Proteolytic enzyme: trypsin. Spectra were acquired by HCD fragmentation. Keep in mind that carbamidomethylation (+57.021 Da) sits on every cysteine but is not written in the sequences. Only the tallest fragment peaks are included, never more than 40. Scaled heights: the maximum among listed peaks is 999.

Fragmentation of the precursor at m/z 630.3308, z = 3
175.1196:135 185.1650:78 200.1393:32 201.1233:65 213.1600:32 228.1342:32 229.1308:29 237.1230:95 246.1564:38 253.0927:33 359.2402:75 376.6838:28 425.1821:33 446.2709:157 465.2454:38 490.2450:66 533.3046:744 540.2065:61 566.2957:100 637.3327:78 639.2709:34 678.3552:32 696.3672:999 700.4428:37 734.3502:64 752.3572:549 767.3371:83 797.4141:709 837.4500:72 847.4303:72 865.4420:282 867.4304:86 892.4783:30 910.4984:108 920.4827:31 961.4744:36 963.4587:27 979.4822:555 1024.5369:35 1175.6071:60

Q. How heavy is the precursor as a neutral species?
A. The neutral mass is 1887.971 Da, from (m/z − 1.00728) × 3.

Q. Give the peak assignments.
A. {"696.3672": "y6", "533.3046": "y5", "797.4141": "y7", "979.4822": "b9", "752.3572": "b7", "865.4420": "b8", "446.2709": "y4", "175.1196": "y1", "910.4984": "y8", "566.2957": "b5", "637.3327": "b6", "185.1650": "a2", "359.2402": "y3", "847.4303": "b8-H2O", "837.4500": "a8", "490.2450": "b9^2", "201.1233": "SI internal", "734.3502": "b7-H2O", "1175.6071": "b11-H2O", "246.1564": "y2", "465.2454": "b4", "961.4744": "b9-H2O", "1024.5369": "y9", "253.0927": "DH internal", "213.1600": "b2", "228.1342": "IN internal", "200.1393": "IN-CO internal", "678.3552": "y6-H2O", "229.1308": "y2-NH3", "376.6838": "b7^2"}

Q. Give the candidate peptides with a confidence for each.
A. IVDHTADINLTYSSIAR 0.99